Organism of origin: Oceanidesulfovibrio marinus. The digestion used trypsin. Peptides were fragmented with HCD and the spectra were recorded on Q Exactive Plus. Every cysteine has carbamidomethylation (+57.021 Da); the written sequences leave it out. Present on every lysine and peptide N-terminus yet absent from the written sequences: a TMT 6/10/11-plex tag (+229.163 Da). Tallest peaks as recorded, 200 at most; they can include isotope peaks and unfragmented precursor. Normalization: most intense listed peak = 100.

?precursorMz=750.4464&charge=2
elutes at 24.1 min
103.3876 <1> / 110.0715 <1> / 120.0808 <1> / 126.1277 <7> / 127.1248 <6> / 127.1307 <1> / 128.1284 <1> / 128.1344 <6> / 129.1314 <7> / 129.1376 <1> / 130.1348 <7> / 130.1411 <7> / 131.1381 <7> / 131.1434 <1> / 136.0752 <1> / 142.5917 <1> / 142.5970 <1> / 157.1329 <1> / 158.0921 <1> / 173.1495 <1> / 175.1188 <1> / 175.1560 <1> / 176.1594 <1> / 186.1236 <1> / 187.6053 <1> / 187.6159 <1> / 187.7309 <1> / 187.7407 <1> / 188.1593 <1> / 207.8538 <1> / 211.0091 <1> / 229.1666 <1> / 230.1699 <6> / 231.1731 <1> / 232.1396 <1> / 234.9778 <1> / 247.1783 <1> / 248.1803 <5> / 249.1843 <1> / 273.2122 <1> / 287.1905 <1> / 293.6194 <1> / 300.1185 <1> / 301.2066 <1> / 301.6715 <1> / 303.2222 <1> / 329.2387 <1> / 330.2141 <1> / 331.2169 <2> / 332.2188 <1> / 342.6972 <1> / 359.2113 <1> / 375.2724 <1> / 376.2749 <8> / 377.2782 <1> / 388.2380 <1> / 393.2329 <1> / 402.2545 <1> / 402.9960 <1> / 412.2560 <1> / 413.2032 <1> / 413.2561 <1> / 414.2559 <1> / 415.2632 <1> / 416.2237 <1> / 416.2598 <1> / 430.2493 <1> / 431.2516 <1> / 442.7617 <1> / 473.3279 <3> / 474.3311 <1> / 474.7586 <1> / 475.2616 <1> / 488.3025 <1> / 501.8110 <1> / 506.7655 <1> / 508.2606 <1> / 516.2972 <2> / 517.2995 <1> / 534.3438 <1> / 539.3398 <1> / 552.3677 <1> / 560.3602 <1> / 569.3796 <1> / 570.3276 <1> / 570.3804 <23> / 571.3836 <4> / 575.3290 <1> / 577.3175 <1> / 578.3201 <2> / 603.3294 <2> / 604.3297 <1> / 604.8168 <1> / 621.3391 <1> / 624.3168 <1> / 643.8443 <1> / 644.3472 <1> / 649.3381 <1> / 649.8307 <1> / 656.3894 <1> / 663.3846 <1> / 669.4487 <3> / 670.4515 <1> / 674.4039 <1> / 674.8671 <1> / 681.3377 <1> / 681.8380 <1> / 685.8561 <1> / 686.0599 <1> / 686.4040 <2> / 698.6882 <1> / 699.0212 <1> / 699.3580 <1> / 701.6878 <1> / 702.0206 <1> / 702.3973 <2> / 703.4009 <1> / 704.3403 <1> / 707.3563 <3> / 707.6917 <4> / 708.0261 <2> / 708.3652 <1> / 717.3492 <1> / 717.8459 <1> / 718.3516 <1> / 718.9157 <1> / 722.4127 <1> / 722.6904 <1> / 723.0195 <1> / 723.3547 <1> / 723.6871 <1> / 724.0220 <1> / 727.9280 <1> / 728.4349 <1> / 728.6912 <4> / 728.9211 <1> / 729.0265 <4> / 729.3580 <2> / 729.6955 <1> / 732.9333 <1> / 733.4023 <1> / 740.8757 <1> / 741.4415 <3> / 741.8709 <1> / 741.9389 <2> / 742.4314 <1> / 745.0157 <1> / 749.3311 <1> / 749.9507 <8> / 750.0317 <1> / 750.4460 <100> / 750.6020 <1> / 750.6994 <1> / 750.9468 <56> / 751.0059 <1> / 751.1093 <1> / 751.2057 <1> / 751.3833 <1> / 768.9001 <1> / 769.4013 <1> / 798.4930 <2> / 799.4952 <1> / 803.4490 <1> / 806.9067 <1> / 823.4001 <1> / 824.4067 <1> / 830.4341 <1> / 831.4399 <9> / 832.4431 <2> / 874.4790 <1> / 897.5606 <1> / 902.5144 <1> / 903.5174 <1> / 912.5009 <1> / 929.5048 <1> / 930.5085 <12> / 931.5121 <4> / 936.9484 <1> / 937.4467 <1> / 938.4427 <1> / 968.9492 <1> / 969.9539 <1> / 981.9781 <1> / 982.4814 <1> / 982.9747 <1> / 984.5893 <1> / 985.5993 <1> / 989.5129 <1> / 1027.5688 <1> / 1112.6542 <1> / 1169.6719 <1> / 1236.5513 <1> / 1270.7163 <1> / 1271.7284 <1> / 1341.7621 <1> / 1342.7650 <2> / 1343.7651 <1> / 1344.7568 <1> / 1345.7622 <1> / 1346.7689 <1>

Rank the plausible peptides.
TGQSVEVPPK (high)

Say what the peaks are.
reporter: 126.13
reporter: 127.12
reporter: 127.13
reporter: 128.13
reporter: 128.13
reporter: 129.13
reporter: 129.14
reporter: 130.13
reporter: 130.14
reporter: 131.14
reporter: 131.14
intact tag: 230.17
intact tag isotope: 231.17
a1: 303.22
b1: 331.22
b1 isotope: 332.22
y1: 376.27
y1 isotope: 377.28
b2: 388.24
y2: 473.33
y2 isotope: 474.33
a3: 488.30
b3: 516.30
b3 isotope: 517.30
y3-H2O: 552.37
y3: 570.38
y3 isotope: 571.38
b4: 603.33
b4 isotope: 604.33
y4: 669.45
y4 isotope: 670.45
a5: 674.40
b5: 702.40
b5 isotope: 703.40
parent-H2O^2: 741.44
parent-H2O^2 isotope: 741.94
parent^2: 750.45
parent^2 isotope: 750.95
y5: 798.49
y5 isotope: 799.50
a6: 803.45
b6: 831.44
b6 isotope: 832.44
y6: 897.56
a7: 902.51
a7 isotope: 903.52
b7-H2O: 912.50
b7: 930.51
b7 isotope: 931.51
y7: 984.59
y7 isotope: 985.60
b8: 1027.57
y8: 1112.65
y9: 1169.67

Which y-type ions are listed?
y1, y2, y3, y4, y5, y6, y7, y8 and y9.

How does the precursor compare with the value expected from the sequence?
The theoretical m/z is 750.4453, which gives an error of +1.4 ppm.

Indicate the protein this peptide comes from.
Integration host factor subunit beta (DQK91_09890, A0A6P1ZHT3), residues 65 to 74.

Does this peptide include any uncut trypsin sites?
Zero.